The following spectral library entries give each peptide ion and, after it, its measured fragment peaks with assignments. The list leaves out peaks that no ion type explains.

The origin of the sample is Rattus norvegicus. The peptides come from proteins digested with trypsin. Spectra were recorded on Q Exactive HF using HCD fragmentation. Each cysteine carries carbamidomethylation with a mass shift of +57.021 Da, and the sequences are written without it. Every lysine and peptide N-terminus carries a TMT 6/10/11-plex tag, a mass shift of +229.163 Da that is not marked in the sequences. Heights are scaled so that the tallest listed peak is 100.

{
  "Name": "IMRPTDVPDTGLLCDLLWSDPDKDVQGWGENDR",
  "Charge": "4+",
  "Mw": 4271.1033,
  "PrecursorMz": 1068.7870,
  "peakList": [[159.092, 4, "immonium W"], [175.119, 16, "y1"], [230.170, 5, "intact tag"], [389.150, 5, "LCD internal"], [472.266, 31, "b6^2"], [502.226, 3, "LWSD internal"], [521.801, 9, "b7^2"], [590.252, 4, "y5"], [627.841, 33, "b9^2"], [706.875, 8, "b11^2"], [763.417, 13, "b12^2"], [766.887, 27, "y11^2"], [819.957, 15, "b13^2"], [833.354, 5, "y7"], [864.409, 3, "y13-NH3^2"], [872.928, 100, "y13^2"], [899.974, 6, "b14^2"], [930.447, 4, "y14^2"], [943.532, 8, "b6"], [957.489, 28, "b15^2"], [973.956, 10, "y15^2"], [1014.032, 19, "b16^2"], [1042.592, 6, "b7"], [1060.479, 13, "y9"], [1064.527, 9, "precursor-NH3^4"], [1064.780, 11, "precursor-NH3^4 iso1"], [1067.001, 19, "y16^2"], [1070.568, 20, "b17^2"], [1123.545, 9, "y17^2"], [1163.604, 5, "b18^2"], [1180.084, 9, "y18^2"], [1237.586, 4, "y19^2"], [1254.670, 4, "b9"], [1255.645, 5, "b20-H2O^2"], [1264.645, 30, "b20^2"], [1317.612, 11, "y20^2"], [1366.668, 3, "b32^3"], [1370.688, 5, "b22^2"], [1509.717, 7, "y24^2"], [1615.754, 4, "y26^2"], [1665.305, 3, "y27^2"]]
}
Assignment confidence: 99%

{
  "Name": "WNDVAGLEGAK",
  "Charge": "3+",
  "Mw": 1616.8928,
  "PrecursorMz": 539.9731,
  "peakList": [[102.055, 15, "immonium E"], [143.118, 17, "VA-CO internal"], [171.113, 11, "VA internal"], [215.139, 5, "LE-CO internal"], [224.160, 4, "y2^2"], [230.171, 35, "intact tag"], [243.134, 7, "LE internal"], [300.156, 3, "GLE internal"], [376.276, 67, "y1"], [416.254, 3, "b1"], [447.314, 24, "y2"], [504.335, 100, "y3"], [530.291, 6, "b2"], [615.366, 11, "y4-H2O"], [633.379, 49, "y4"], [645.321, 70, "b3"], [744.390, 30, "b4"], [803.486, 9, "y6"], [815.428, 25, "b5"], [872.448, 87, "b6"], [985.524, 6, "b7"]]
}
Assignment confidence: 99%